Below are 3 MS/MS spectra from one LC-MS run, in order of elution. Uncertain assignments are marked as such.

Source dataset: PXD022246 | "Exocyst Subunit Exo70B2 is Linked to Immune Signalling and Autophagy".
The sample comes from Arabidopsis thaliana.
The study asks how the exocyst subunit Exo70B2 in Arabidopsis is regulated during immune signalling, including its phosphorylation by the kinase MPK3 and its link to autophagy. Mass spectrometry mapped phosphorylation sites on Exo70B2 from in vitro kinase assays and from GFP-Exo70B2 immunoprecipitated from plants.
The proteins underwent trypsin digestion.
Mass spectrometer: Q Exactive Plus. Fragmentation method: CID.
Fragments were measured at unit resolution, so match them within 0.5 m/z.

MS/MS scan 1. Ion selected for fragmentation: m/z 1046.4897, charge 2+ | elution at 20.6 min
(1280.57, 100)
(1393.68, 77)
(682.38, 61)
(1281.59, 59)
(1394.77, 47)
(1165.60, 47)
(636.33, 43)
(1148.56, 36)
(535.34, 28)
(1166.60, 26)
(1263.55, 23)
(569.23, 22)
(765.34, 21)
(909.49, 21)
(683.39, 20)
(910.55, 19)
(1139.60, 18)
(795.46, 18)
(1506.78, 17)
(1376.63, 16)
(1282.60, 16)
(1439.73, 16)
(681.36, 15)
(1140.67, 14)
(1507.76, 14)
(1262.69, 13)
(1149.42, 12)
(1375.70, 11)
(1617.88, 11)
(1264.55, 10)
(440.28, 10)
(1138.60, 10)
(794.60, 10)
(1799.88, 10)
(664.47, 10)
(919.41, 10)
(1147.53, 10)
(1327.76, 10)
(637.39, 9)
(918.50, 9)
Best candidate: QSLEQILDQTGNETGSDTR, probability 90%
Mods: none; Calculated monoisotopic mass: 2090.9716 Da; Error: -3.2 ppm; Backbone bonds with an ion: 7 of 18
Matched peaks: 535.34 -> y5 | 636.33 -> y6 | 765.34 -> y7 | 1165.60 -> y11 | 1280.57 -> y12 | 1393.68 -> y13 | 1506.78 -> y14 | 1327.76 -> b12 | 918.50 -> y9-H2O | 919.41 -> y9-NH3 | 1147.53 -> y11-H2O | 1148.56 -> y11-NH3 | 1263.55 -> y12-NH3 | 1375.70 -> y13-H2O | 1376.63 -> y13-NH3 | 1617.88 -> y15-NH3 | 440.28 -> b4-H2O | 569.23 -> b5-NH3 | 681.36 -> b6-H2O | 682.38 -> b6-NH3 | 794.60 -> b7-H2O | 795.46 -> b7-NH3 | 909.49 -> b8-H2O | 1138.60 -> b10-H2O | 1139.60 -> b10-NH3 | 1439.73 -> b13-NH3 | 1799.88 -> b17-NH3 | 637.39 -> y6 M+1 | 683.39 -> b6-NH3 M+1 | 1140.67 -> b10-NH3 M+1 | 1149.42 -> y11-NH3 M+1 | 1166.60 -> y11 M+1 | 1264.55 -> y12-NH3 M+1 | 1281.59 -> y12 M+1 | 1394.77 -> y13 M+1 | 1507.76 -> y14 M+1

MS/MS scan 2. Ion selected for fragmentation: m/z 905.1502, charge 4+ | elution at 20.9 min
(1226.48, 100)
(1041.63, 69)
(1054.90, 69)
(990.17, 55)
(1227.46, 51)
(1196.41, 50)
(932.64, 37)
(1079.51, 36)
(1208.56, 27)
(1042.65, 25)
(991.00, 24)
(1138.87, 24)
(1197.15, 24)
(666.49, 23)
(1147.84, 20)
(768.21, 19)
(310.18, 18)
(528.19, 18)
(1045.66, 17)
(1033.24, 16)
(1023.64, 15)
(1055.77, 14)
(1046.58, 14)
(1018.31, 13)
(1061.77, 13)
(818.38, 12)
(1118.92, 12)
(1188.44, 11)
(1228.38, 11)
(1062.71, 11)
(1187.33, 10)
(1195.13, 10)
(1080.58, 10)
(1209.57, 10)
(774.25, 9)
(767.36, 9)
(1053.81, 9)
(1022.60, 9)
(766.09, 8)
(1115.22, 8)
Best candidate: APDSFDSDDEFPGEEDNDTSDGVIVARPITDYK via the M+1 peak, probability 85%
Mods: none; Calculated monoisotopic mass: 3615.5649 Da; Backbone bonds with an ion: 10 of 32
Matched peaks: 310.18 -> y2 | 666.49 -> y12++ | 767.36 -> y14++ | 932.64 -> y17++ | 990.17 -> y18++ | 1054.90 -> y19++ | 1118.92 -> y20++ | 1147.84 -> y21++ | 1196.41 -> y22++ | 1079.51 -> b10 | 1226.48 -> b11 | 1187.33 -> y22-H2O++ | 1208.56 -> b11-H2O | 1045.66 -> y9-NH3 or y19-H2O++ | 1080.58 -> b10 M+1 | 1209.57 -> b11-H2O M+1 | 1227.46 -> b11 M+1

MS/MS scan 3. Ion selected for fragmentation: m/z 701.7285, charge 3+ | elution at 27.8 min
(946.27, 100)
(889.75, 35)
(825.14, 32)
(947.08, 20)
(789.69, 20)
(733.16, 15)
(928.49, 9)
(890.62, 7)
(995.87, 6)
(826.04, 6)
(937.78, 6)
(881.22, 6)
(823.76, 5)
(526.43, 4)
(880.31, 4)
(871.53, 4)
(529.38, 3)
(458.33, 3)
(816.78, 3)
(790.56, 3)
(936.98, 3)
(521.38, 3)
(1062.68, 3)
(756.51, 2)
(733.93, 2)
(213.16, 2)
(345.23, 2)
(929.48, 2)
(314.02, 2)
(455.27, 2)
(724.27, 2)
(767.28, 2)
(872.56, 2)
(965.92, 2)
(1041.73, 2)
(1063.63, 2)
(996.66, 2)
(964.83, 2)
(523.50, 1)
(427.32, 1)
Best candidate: not identified